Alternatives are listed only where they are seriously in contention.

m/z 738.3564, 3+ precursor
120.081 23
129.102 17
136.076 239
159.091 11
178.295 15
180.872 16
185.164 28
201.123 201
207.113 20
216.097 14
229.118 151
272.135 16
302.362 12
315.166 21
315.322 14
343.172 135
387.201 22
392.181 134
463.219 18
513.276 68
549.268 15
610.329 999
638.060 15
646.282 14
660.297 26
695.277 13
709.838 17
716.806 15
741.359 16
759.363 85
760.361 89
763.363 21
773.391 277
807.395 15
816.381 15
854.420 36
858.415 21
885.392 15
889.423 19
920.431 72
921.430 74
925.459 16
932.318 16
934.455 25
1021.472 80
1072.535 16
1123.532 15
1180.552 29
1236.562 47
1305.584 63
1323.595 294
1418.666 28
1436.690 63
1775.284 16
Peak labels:
* 272.135 = y2 +D(-18.01)R
* 343.172 = y3 +A
* 513.276 = y5 +GI
* 610.329 = y6 +P
* 773.391 = y7 +Y
* 387.201 = y7++
* 920.431 = y8 +M(+15.99)
* 1021.472 = y9 +T
* 1236.562 = y12 +GGT
* 1323.595 = y13 +S
* 1436.690 = y14 +L
* 229.118 = b2 +DL
* 392.181 = b3 +Y
* 463.219 = b4 +A
* 1305.584 = y13-H2O
* 1418.666 = y14-H2O
* 709.838 = y14-H2O++
* 660.297 = b6-H2O
* 759.363 = b7-H2O
* 201.123 = a2
* 216.097 = NT internal
* 315.166 = NTV internal
* 136.076 = immonium Y
* 921.430 = y8 13C
Candidate: DLYANTVLSGGTTM(+15.99)YPGIAD(-18.01)R
Reliability: 0.45
Runners-up: DLYANTVLSGGTTM(+15.99)YPGLAD(-18.01)R (prob. 0.45)

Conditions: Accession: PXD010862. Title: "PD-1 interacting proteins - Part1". Sample from Mus musculus. Short-term expanded CD4+ T cells were lysed in n-dodecyl-β-maltoside buffer. Affinity purification was on Strep-Tactin beads with D-biotin elution, then tryptic digestion. Analysis was on an Orbitrap Fusion Lumos using DDA HCD for the spectral library and SWATH-MS for quantification. Conditions of this sample: material: CD4+ effector T cells; extract: Strep-Tactin affinity purification of PD-1 complexes. Protein cleavage by trypsin. Instrument: Orbitrap Fusion Lumos. Fragment m/z values are singly charged equivalents where a charge could be assigned, and as recorded otherwise.